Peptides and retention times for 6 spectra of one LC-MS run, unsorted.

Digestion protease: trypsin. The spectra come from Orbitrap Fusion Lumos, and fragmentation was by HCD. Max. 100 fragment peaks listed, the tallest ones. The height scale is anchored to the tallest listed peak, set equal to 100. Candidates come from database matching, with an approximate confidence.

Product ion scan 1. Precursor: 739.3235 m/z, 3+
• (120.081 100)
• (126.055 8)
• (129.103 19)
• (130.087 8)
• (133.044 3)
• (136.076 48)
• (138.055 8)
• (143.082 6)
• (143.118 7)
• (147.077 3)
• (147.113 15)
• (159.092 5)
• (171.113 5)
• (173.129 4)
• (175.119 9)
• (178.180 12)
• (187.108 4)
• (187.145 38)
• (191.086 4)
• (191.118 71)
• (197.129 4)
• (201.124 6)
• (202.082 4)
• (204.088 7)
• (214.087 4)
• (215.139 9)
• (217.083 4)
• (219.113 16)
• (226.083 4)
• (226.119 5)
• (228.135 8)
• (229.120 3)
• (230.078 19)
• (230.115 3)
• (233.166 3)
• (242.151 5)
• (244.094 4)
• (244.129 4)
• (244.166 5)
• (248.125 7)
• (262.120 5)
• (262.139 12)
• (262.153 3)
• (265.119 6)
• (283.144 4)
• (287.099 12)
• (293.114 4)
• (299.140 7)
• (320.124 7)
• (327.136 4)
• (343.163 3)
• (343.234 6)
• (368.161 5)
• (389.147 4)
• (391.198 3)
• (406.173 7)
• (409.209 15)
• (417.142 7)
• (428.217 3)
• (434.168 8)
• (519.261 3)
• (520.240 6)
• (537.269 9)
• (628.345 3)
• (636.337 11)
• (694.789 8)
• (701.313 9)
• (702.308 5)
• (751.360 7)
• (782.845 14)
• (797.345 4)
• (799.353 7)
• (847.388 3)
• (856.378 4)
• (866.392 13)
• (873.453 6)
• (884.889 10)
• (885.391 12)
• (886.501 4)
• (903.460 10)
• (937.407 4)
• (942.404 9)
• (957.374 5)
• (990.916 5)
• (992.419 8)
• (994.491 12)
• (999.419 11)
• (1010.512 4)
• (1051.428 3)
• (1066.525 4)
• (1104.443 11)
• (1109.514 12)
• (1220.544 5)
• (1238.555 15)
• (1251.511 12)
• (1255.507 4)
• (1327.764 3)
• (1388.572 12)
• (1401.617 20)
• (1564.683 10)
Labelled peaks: 147.113 -> y(1), 262.139 -> y(2), 409.209 -> y(3), 537.269 -> y(4), 636.337 -> y(5), 751.360 -> y(6), 866.392 -> y(7), 994.491 -> y(8), 1109.514 -> y(9), 1238.555 -> y(10), 1401.617 -> y(11), 701.313 -> y(11)²⁺, 1564.683 -> y(12), 782.845 -> y(12)²⁺, 856.378 -> y(13)²⁺, 884.889 -> y(14)²⁺, 942.404 -> y(15)²⁺, 999.419 -> y(16)²⁺, 219.113 -> b(2), 129.103 -> y(1)-H2O, 130.087 -> y(1)-NH3, 244.129 -> y(2)-H2O, 391.198 -> y(3)-H2O, 519.261 -> y(4)-H2O, 520.240 -> y(4)-NH3, 1220.544 -> y(10)-H2O, 990.916 -> y(16)-NH3²⁺, 191.118 -> a(2), 202.082 -> ND-CO internal, 228.135 -> VQ internal, 230.078 -> ND internal, 262.120 -> FN internal, 265.119 -> YE-CO internal, 287.099 -> NDG internal, 293.114 -> YE internal, 299.140 -> YY-CO internal, 320.124 -> DGF internal, 327.136 -> YY internal, 343.163 -> DVQ internal, 368.161 -> GFY internal, 434.168 -> FNDG internal, 120.081 -> immonium F, 136.076 -> immonium Y, 885.391 -> y(14)²⁺ 13C
Peptide call: AFNDGFYYEDKDDVQFDK (confident, 99%)
RT (min): 66.3

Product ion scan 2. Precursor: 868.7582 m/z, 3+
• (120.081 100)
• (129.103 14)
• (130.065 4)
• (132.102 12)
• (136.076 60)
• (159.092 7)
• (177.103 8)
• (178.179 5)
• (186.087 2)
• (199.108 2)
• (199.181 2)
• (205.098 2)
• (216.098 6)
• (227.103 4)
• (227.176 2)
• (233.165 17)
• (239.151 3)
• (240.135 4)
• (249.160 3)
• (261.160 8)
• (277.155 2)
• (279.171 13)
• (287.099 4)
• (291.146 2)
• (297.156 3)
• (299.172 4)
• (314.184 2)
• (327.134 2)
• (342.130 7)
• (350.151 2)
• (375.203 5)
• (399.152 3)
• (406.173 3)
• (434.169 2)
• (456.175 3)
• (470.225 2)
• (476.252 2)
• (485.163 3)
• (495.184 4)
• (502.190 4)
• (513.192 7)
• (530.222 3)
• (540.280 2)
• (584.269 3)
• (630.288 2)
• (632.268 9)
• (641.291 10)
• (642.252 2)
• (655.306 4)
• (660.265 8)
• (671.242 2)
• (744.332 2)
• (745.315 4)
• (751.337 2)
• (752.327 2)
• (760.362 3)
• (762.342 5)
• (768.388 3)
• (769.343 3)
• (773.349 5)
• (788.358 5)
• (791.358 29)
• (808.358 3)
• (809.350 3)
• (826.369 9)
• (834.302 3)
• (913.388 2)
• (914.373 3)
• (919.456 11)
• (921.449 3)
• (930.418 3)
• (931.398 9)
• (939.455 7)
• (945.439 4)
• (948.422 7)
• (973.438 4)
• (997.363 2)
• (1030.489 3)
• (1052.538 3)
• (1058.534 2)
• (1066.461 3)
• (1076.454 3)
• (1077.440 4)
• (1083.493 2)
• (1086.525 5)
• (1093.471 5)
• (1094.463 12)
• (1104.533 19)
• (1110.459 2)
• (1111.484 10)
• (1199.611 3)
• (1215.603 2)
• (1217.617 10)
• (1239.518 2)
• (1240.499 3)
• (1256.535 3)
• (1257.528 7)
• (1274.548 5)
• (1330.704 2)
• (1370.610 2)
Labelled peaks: 132.102 -> y(1), 279.171 -> y(2), 791.358 -> y(8), 919.456 -> y(9), 1104.533 -> y(11), 1217.617 -> y(12), 1330.704 -> y(13), 261.160 -> b(2), 375.203 -> b(3), 476.252 -> b(4), 762.342 -> b(7), 948.422 -> b(8), 1111.484 -> b(9), 1274.548 -> b(10), 773.349 -> y(8)-H2O, 1030.489 -> y(10)-NH3, 1086.525 -> y(11)-H2O, 1199.611 -> y(12)-H2O, 630.288 -> b(6)-NH3, 744.332 -> b(7)-H2O, 745.315 -> b(7)-NH3, 930.418 -> b(8)-H2O, 931.398 -> b(8)-NH3, 1093.471 -> b(9)-H2O, 1094.463 -> b(9)-NH3, 1256.535 -> b(10)-H2O, 1257.528 -> b(10)-NH3, 1370.610 -> b(11)-NH3, 233.165 -> a(2), 1083.493 -> a(9), 177.103 -> GF-CO internal, 186.087 -> GQ internal, 199.108 -> PE-CO internal, 199.181 -> IL-CO internal, 205.098 -> GF internal, 216.098 -> NT internal, 227.103 -> PE internal, 227.176 -> IL internal, 249.160 -> YI-CO internal, 277.155 -> YI internal, 287.099 -> NGD internal, 299.172 -> LGQ internal, 314.184 -> GQK internal, 327.134 -> YY internal, 342.130 -> PED internal, 350.151 -> WY internal, 399.152 -> PEDG internal, 456.175 -> PEDGG internal, 470.225 -> KPED internal, 513.192 -> PEDGGG internal, 120.081 -> immonium F, 136.076 -> immonium Y, 159.092 -> immonium W
Peptide call: FLNTNGDWYYILGQKPEDGGGFL (confident, 99%)
RT (min): 99.0

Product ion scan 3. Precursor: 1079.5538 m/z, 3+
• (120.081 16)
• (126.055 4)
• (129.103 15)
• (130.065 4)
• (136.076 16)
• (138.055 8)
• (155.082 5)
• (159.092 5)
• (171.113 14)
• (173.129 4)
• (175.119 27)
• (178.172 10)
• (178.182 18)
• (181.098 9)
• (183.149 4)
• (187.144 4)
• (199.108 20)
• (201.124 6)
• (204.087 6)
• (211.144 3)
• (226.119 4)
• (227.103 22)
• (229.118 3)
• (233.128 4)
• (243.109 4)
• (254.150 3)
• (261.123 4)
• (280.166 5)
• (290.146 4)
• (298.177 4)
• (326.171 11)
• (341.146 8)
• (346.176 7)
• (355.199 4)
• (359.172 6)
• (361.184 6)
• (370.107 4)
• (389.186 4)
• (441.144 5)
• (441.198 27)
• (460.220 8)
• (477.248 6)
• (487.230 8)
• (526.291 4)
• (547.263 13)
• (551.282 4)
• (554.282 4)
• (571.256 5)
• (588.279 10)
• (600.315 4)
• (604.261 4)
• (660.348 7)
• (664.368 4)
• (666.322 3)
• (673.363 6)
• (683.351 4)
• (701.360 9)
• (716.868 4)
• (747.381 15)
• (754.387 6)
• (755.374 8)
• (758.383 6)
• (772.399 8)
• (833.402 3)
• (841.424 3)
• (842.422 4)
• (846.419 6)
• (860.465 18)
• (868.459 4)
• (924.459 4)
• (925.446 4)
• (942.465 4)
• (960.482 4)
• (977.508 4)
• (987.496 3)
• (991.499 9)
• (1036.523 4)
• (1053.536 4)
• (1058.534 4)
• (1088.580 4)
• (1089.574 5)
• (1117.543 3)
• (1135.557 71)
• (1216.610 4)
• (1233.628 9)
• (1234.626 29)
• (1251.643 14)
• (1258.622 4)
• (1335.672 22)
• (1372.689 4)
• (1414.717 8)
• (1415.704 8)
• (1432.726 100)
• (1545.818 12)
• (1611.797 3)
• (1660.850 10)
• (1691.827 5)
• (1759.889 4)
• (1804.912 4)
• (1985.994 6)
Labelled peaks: 175.119 -> y(1), 290.146 -> y(2), 361.184 -> y(3), 181.098 -> y(3)²⁺, 547.263 -> y(4), 660.348 -> y(5), 747.381 -> y(6), 860.465 -> y(7), 991.499 -> y(8), 1135.557 -> y(10), 1234.626 -> y(11), 1335.672 -> y(12), 1432.726 -> y(13), 716.868 -> y(13)²⁺, 1545.818 -> y(14), 1660.850 -> y(15), 1985.994 -> y(18), 199.108 -> b(2), 346.176 -> b(3), 460.220 -> b(4), 588.279 -> b(5), 701.360 -> b(6), 772.399 -> b(7), 960.482 -> b(9), 1088.580 -> b(10), 1251.643 -> b(11), 1691.827 -> b(15), 846.419 -> b(15)²⁺, 1804.912 -> b(16), 1117.543 -> y(10)-H2O, 1216.610 -> y(11)-H2O, 1414.717 -> y(13)-H2O, 1415.704 -> y(13)-NH3, 571.256 -> b(5)-NH3, 683.351 -> b(6)-H2O, 754.387 -> b(7)-H2O, 755.374 -> b(7)-NH3, 841.424 -> b(8)-H2O, 942.465 -> b(9)-H2O, 1233.628 -> b(11)-H2O, 171.113 -> a(2), 673.363 -> a(6), 173.129 -> TV-CO internal, 183.149 -> LP-CO internal, 201.124 -> TV internal, 211.144 -> LP internal, 227.103 -> PE internal, 229.118 -> EV internal, 233.128 -> YP-CO internal, 243.109 -> NQ internal, 261.123 -> YP internal, 280.166 -> PTV-H2O internal, 298.177 -> PTV internal, 326.171 -> PEV internal, 355.199 -> PTVG internal, 359.172 -> PFN internal, 389.186 -> GSML internal, 441.198 -> PEVD internal, 487.230 -> PFNQ internal, 554.282 -> PEVDL internal, 600.315 -> PFNQL internal, 120.081 -> immonium F, 136.076 -> immonium Y, 159.092 -> immonium W, 1089.574 -> b(10) 13C
Peptide call: TPFNQLASTKYPEVDLPTVGSMLSIWADR (confident, 99%)
RT (min): 100.1

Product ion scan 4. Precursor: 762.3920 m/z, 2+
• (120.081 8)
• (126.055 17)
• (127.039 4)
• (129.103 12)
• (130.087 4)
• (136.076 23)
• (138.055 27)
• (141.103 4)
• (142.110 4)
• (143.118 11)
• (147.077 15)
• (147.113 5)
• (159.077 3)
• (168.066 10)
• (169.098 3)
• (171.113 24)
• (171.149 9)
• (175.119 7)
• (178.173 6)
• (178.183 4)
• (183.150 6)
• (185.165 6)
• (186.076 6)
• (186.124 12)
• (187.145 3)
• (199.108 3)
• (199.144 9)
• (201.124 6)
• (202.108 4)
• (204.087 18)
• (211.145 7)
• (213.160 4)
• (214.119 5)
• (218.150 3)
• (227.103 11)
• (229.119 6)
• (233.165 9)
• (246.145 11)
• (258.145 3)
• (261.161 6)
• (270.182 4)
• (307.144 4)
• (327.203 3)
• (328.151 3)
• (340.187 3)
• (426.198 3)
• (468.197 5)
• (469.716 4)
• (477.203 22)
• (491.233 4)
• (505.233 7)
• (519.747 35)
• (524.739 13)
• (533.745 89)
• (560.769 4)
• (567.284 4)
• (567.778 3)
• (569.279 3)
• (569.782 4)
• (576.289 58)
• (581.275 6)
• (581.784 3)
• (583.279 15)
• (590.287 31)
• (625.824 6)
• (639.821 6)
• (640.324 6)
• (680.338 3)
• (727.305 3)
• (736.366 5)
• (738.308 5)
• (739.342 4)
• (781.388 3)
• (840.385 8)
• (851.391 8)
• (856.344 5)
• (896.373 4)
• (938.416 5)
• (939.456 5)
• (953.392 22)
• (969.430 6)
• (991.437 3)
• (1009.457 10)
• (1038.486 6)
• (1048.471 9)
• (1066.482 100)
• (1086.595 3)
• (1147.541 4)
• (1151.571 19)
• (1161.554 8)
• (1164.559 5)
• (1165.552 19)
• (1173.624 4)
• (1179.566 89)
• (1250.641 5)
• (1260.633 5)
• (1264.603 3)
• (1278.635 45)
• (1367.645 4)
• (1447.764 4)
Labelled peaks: 147.077 -> y(2), 246.145 -> y(3), 211.145 -> b(2), 340.187 -> b(3), 736.366 -> b(7), 851.391 -> b(8), 426.198 -> b(8)²⁺, 938.416 -> b(9), 469.716 -> b(9)²⁺, 1009.457 -> b(10), 505.233 -> b(10)²⁺, 1066.482 -> b(11), 533.745 -> b(11)²⁺, 1179.566 -> b(12), 590.287 -> b(12)²⁺, 1278.635 -> b(13), 639.821 -> b(13)²⁺, 327.203 -> y(4)-H2O, 1048.471 -> b(11)-H2O, 524.739 -> b(11)-H2O²⁺, 1161.554 -> b(12)-H2O, 1260.633 -> b(13)-H2O, 183.150 -> a(2), 1038.486 -> a(11), 1151.571 -> a(12), 1250.641 -> a(13), 143.118 -> GL-CO internal, 159.077 -> TG internal, 171.113 -> GL internal, 171.149 -> VV-CO internal, 185.165 -> LV-CO internal, 199.108 -> PE-CO internal, 199.144 -> VV internal, 213.160 -> LV internal, 227.103 -> PE internal, 270.182 -> GLV internal, 328.151 -> PET internal, 640.324 -> b(13)²⁺ 13C
Peptide call: LPETGTHDSAGLVVAG (confident, 99%)
RT (min): 52.8

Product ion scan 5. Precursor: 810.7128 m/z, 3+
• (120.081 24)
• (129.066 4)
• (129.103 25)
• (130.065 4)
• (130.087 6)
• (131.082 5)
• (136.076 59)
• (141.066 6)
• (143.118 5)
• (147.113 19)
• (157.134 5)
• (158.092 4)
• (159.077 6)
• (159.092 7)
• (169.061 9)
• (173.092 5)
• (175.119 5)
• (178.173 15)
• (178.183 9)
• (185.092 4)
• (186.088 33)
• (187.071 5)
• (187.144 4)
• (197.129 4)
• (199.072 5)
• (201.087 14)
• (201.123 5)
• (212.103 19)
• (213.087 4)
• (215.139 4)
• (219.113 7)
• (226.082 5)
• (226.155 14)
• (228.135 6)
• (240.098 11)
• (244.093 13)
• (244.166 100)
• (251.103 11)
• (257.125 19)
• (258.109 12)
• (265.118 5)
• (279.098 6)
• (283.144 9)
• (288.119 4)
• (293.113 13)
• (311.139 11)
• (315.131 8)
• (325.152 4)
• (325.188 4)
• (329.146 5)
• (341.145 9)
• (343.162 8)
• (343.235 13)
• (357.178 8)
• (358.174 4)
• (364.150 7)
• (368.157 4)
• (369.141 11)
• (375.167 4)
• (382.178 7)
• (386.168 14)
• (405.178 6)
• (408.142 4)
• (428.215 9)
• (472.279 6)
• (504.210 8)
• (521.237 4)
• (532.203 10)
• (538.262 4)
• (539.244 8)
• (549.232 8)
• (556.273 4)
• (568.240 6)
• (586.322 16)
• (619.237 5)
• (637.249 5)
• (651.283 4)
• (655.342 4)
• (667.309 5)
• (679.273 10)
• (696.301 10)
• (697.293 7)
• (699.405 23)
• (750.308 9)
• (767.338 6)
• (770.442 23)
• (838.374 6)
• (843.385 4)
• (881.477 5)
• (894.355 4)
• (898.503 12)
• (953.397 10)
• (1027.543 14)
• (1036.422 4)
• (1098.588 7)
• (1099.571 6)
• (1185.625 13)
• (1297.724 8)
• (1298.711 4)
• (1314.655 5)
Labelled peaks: 147.113 -> y(1), 244.166 -> y(2), 343.235 -> y(3), 472.279 -> y(4), 586.322 -> y(5), 699.405 -> y(6), 770.442 -> y(7), 898.503 -> y(8), 1027.543 -> y(9), 1098.588 -> y(10), 1185.625 -> y(11), 1314.655 -> y(12), 186.088 -> b(2), 257.125 -> b(3), 386.168 -> b(4), 549.232 -> b(5), 696.301 -> b(6), 767.338 -> b(7), 838.374 -> b(8), 953.397 -> b(9), 129.103 -> y(1)-H2O, 130.087 -> y(1)-NH3, 226.155 -> y(2)-H2O, 881.477 -> y(8)-NH3, 169.061 -> b(2)-NH3, 240.098 -> b(3)-NH3, 368.157 -> b(4)-H2O, 369.141 -> b(4)-NH3, 532.203 -> b(5)-NH3, 679.273 -> b(6)-NH3, 750.308 -> b(7)-NH3, 158.092 -> a(2), 358.174 -> a(4), 521.237 -> a(5), 131.082 -> SA-CO internal, 141.066 -> SA-H2O internal, 159.077 -> SA internal, 173.092 -> AE-CO internal, 187.071 -> AD internal, 197.129 -> VP internal, 201.087 -> AE internal, 219.113 -> FA internal, 226.082 -> NE-H2O internal, 228.135 -> LN internal, 244.093 -> NE internal, 251.103 -> DY-CO internal, 258.109 -> EQ internal, 265.118 -> EY-CO internal, 279.098 -> DY internal, 283.144 -> YF-CO internal, 288.119 -> ESA internal, 293.113 -> EY internal, 311.139 -> YF internal, 315.131 -> NAE internal, 325.152 -> NEV-H2O internal, 329.146 -> AEQ internal, 343.162 -> NEV internal, 357.178 -> LNE internal, 364.150 -> AEY internal, 382.178 -> YFA internal, 405.178 -> FAAD internal, 408.142 -> DYE internal, 428.215 -> ALNE internal, 120.081 -> immonium F, 136.076 -> immonium Y
Peptide call: ANAEYFAADYESAEQALNEVPK (confident, 99%)
RT (min): 85.8

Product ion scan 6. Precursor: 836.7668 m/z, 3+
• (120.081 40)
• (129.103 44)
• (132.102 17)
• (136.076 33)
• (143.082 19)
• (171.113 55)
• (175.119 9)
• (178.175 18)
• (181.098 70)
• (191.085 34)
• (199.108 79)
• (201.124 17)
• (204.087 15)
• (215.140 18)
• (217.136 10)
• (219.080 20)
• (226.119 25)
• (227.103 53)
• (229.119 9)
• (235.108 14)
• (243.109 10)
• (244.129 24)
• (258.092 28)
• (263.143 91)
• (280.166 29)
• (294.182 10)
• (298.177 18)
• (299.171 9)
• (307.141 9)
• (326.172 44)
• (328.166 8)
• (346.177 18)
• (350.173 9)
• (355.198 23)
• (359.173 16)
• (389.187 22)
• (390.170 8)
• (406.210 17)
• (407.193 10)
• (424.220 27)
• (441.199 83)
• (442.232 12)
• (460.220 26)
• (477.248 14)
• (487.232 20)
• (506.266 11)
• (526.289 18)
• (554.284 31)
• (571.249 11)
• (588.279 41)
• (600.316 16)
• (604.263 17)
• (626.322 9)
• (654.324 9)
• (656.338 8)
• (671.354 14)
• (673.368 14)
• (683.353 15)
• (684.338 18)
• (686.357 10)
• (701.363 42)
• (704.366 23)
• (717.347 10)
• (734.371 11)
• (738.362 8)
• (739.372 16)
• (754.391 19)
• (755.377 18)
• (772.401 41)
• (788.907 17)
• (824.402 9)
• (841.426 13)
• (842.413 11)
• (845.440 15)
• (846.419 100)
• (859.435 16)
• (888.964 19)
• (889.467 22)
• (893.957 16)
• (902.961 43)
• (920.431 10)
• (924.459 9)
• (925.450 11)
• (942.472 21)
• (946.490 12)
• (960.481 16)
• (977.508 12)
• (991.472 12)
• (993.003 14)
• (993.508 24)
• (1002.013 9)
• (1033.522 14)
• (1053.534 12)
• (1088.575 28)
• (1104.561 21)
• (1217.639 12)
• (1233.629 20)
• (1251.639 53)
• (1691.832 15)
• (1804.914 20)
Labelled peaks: 132.102 -> y(1), 263.143 -> y(2), 350.173 -> y(3), 407.193 -> y(4), 506.266 -> y(5), 704.366 -> y(7), 199.108 -> b(2), 346.177 -> b(3), 460.220 -> b(4), 588.279 -> b(5), 701.363 -> b(6), 772.401 -> b(7), 859.435 -> b(8), 960.481 -> b(9), 1088.575 -> b(10), 1251.639 -> b(11), 626.322 -> b(11)²⁺, 739.372 -> b(13)²⁺, 788.907 -> b(14)²⁺, 1691.832 -> b(15), 846.419 -> b(15)²⁺, 1804.914 -> b(16), 902.961 -> b(16)²⁺, 1002.013 -> b(18)²⁺, 389.187 -> y(4)-H2O, 686.357 -> y(7)-H2O, 181.098 -> b(2)-H2O, 328.166 -> b(3)-H2O, 571.249 -> b(5)-NH3, 683.353 -> b(6)-H2O, 684.338 -> b(6)-NH3, 754.391 -> b(7)-H2O, 755.377 -> b(7)-NH3, 841.426 -> b(8)-H2O, 842.413 -> b(8)-NH3, 942.472 -> b(9)-H2O, 1233.629 -> b(11)-H2O, 893.957 -> b(16)-H2O²⁺, 993.003 -> b(18)-H2O²⁺, 993.508 -> b(18)-NH3²⁺, 171.113 -> a(2), 673.368 -> a(6), 191.085 -> SM-CO internal, 201.124 -> TV internal, 219.080 -> SM internal, 226.119 -> VGS-H2O internal, 227.103 -> PE internal, 229.119 -> EV internal, 243.109 -> NQ internal, 244.129 -> VGS internal, 280.166 -> PTV-H2O internal, 298.177 -> PTV internal, 326.172 -> PEV internal, 355.198 -> PTVG internal, 359.173 -> PFN internal, 390.170 -> YPE internal, 441.199 -> PEVD internal, 442.232 -> PTVGS internal, 487.232 -> PFNQ internal, 554.284 -> PEVDL internal, 600.316 -> PFNQL internal, 671.354 -> PFNQLA internal, 120.081 -> immonium F, 136.076 -> immonium Y
Peptide call: TPFNQLASTKYPEVDLPTVGSML (probable, 95%)
RT (min): 92.1